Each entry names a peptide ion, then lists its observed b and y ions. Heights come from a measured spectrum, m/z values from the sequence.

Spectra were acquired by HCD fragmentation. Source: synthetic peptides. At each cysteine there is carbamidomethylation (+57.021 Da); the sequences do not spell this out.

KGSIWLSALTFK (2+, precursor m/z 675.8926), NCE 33
147.1128: 100 y1
186.1237: 27 b2
294.1812: 82 y2
386.2398: 25 b4
395.2289: 41 y3
572.3191: 24 b5
666.3821: 51 y6
685.4032: 26 b6
843.4723: 27 b8
956.5564: 22 b9
965.5455: 66 y8
1057.6040: 31 b10
1165.6616: 29 y10
1222.6830: 39 y11

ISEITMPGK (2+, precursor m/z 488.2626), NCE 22
147.1128: 5 y1
201.1234: 51 b2
204.1343: 1 y2
301.1870: 32 y3
330.1660: 19 b3
388.2046: 8 y7 2+
431.7206: 7 y8 2+
432.2275: 11 y4
443.2500: 8 b4
533.2752: 46 y5
646.3593: 37 y6
675.3382: 2 b6
775.4019: 86 y7
862.4339: 100 y8

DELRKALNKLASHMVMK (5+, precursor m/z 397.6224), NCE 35
147.1128: 100 y1
245.0768: 21 b2
254.6347: 4 y4 2+
278.1533: 57 y2
323.1642: 34 y5 2+
357.2007: 6 b6 2+
366.6802: 28 y6 2+
377.2217: 34 y3
386.8756: 4 y10 3+
402.1988: 59 y7 2+
413.7427: 6 b7 2+
448.2493: 9 y12 3+
458.7408: 16 y8 2+
470.7642: 7 b8 2+
492.9476: 16 b13 3+
508.2622: 31 y4
534.8116: 19 b9 2+
642.3569: 9 b5
645.3211: 12 y5
732.3531: 12 y6
738.9177: 7 b13 2+
803.3903: 14 y7

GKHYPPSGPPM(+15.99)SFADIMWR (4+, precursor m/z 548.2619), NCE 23
175.1190: 8 y1
246.6230: 2 y3 2+
303.1650: 3 y4 2+
307.8241: 2 b9 3+
340.1750: 9 b10 3+
361.1983: 23 y2
389.1868: 20 b11 3+
396.1971: 4 y6 2+
412.7061: 13 b8 2+
418.1975: 21 b12 3+
461.2325: 33 b9 2+
467.2203: 4 b13 3+
469.7313: 3 y7 2+
486.2459: 11 b4
490.8993: 3 b14 3+
492.2387: 66 y3
509.7589: 7 b10 2+
529.2416: 3 b15 3+
583.2766: 44 b11 2+
605.3228: 38 y4
626.7926: 91 b12 2+
700.3268: 36 b13 2+
720.3497: 77 y5
735.8453: 12 b14 2+
791.3868: 100 y6
793.3588: 50 b15 2+
849.9009: 12 b16 2+
938.4553: 4 y7
1025.4873: 16 y8

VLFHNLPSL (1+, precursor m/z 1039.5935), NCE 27
213.1598: 1 b2
316.1867: 5 y3
429.2708: 2 y4
497.2871: 16 b4
611.3300: 52 b5
680.3726: 12 y6
724.4141: 100 b6
821.4669: 2 b7
827.4410: 7 y7
908.4988: 3 b8
940.5251: 1 y8

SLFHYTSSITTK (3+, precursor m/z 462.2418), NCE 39
147.1128: 64 y1
175.1077: 9 y3 2+
201.1234: 29 b2
248.1605: 73 y2
349.2082: 100 y3
462.2922: 23 y4
485.2507: 17 b4
519.2667: 25 y9 2+
549.3243: 19 y5
592.8010: 1 y10 2+
636.3563: 26 y6
648.3140: 9 b5
737.4039: 32 y7
749.3617: 3 b6
836.3937: 2 b7
900.4673: 40 y8
923.4258: 1 b8
1037.5262: 2 y9

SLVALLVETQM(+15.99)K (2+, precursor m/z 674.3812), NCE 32
147.1128: 6 y1
201.1234: 100 b2
294.1482: 24 y2
300.1918: 74 b3
371.2289: 59 b4
422.2068: 10 y3
432.7284: 1 y7 2+
484.3130: 33 b5
523.2545: 36 y4
597.3970: 11 b6
652.2971: 45 y5
696.4655: 4 b7
751.3655: 84 y6
825.5081: 2 b8
864.4495: 74 y7
977.5336: 37 y8
1048.5707: 46 y9
1147.6392: 15 y10

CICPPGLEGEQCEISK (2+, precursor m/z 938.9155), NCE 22
147.1128: 1 y1
234.1448: 7 y2
274.1220: 17 b2
347.2289: 1 y3
434.1526: 79 b3
476.2715: 1 y4
531.2054: 3 b4
636.3021: 1 y5
673.8165: 4 y12 2+
685.2796: 1 b6
722.3428: 96 y13 2+
764.3607: 1 y6
798.3637: 7 b7
802.3582: 100 y14 2+
893.4033: 1 y7
927.4063: 8 b8
950.4247: 10 y8
1079.4674: 11 y9
1113.4703: 1 b10
1192.5514: 3 y10
1249.5729: 3 y11
1346.6256: 12 y12
1443.6785: 94 y13
1603.7091: 9 y14
1643.6863: 4 b14